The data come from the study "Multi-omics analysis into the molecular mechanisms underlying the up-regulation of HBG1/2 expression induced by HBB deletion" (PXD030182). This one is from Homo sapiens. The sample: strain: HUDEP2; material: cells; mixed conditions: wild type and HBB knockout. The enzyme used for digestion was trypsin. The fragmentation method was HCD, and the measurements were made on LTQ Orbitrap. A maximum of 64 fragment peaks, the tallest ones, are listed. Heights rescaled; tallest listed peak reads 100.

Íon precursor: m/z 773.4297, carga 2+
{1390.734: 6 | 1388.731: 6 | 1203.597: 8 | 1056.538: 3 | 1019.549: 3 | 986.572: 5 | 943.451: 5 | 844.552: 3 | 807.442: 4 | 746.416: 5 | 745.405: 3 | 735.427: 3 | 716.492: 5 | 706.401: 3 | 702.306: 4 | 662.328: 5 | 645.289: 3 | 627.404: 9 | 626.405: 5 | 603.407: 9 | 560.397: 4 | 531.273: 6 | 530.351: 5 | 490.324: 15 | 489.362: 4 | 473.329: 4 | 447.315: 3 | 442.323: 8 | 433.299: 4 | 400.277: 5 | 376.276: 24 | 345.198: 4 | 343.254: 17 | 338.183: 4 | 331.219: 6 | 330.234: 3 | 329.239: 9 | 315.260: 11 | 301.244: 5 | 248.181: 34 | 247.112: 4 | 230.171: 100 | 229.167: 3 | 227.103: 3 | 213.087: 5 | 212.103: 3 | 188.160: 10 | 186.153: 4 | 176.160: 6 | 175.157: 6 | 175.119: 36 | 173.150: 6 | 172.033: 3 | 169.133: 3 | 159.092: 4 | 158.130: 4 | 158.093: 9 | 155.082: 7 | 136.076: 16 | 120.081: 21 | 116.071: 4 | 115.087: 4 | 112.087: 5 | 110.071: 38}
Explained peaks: 112.087 [R-NH3 immonium]; 120.081 [F immonium]; 158.093 [y1-NH3]; 175.119 [y1]; 230.171 [whole tag]; 315.260 [a1]; 343.254 [b1]; 490.324 [b2]; 603.407 [b3]; 645.289 [y5]; 702.306 [y6]; 716.492 [b4]; 844.552 [b5]; 943.451 [y8]; 1056.538 [y9]; 1203.597 [y10]
Rank 1: (tmt)-LFILQGPEEDR (near certain)
Chemical formula: C67[13C]4H113N16[15N]O21 | Monoisotopic mass: 1544.8401 Da | Precursor error: +3.0 ppm | Share of listed intensity explained: 44% | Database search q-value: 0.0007 | Protein: Kanadaptin (SLC4A1AP, Q9BWU0) | Observed mass: 1544.845 Da | Residues the ladder does not order: P7-D10